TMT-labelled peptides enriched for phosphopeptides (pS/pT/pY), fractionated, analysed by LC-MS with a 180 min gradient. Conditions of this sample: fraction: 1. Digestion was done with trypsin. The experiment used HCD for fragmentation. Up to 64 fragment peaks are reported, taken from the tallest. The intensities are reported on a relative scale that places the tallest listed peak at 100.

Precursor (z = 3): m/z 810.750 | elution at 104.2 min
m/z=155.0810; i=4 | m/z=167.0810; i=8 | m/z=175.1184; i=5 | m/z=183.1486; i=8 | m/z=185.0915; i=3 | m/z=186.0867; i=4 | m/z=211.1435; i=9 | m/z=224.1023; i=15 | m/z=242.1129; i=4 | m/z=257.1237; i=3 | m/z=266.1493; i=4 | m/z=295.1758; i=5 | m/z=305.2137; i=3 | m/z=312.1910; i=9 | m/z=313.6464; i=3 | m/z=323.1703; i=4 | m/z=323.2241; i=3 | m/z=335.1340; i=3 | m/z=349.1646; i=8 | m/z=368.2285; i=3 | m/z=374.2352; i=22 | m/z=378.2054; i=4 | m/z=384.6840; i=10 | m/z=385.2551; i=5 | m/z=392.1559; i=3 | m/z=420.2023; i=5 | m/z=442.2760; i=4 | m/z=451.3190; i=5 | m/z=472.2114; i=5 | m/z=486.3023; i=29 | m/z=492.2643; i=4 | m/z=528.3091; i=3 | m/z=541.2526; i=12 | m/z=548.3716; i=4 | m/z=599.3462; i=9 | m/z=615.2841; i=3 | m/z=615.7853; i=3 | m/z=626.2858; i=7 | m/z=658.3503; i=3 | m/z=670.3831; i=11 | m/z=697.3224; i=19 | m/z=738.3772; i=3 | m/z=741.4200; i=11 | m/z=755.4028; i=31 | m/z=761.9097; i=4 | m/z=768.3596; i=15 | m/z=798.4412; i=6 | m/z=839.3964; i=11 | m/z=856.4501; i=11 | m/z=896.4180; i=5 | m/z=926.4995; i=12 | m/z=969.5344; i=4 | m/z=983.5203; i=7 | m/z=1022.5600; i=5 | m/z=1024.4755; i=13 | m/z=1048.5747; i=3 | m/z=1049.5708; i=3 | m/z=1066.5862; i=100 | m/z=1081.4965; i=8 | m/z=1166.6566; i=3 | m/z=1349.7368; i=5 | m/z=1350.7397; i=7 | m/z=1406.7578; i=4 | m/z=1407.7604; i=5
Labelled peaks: 1066.5862 y10+; 755.4028 y7+; 486.3023 y4+; 697.3224 b4+; 224.1023 internal GPS-H2O; 768.3596 b5+; 1024.4755 b8+; 926.4995 b8-H3PO4+; 839.3964 b6+; 670.3831 b5-H3PO4+; 741.4200 b6-H3PO4+; 856.4501 y8+; 211.1435 internal PL; 599.3462 b4-H3PO4+; 312.1910 internal PLT; 1081.4965 b9+; 167.0810 internal PS-H2O; 183.1486 internal PL-CO; 983.5203 b9-H3PO4+; 1350.7397 y13+ isotope; 626.2858 b3+; 798.4412 b7-H3PO4+; 175.1184 y1+; 385.2551 y3+; 896.4180 b7+; 1349.7368 y13+; 1407.7604 y14+ isotope; 472.2114 b1+; 155.0810 internal PG; 242.1129 internal GPS; 1406.7578 y14+; 186.0867 internal GQ; 378.2054 y7++; 969.5344 y9+; 1049.5708 y10-H2O+ isotope; 738.3772 y7-NH3+; 185.0915 internal PS; 305.2137 whole tag; 1048.5747 y10-H2O+; 368.2285 y3-NH3+; 257.1237 internal AGQ; 658.3503 y6+; 528.3091 b3-H3PO4+
Sequence: [+304.2071]-S[+79.9663]PGAAAGQGPSVPLTPGDTPIR
Chance of being right: 0.99
Modified residues: a TMTpro tag on the N-terminus and phosphorylation on S1; Molecular formula: C96[13C]7H170N27[15N]2O36P; Theoretical neutral mass: 2429.2276 Da; Matched intensity: 79%; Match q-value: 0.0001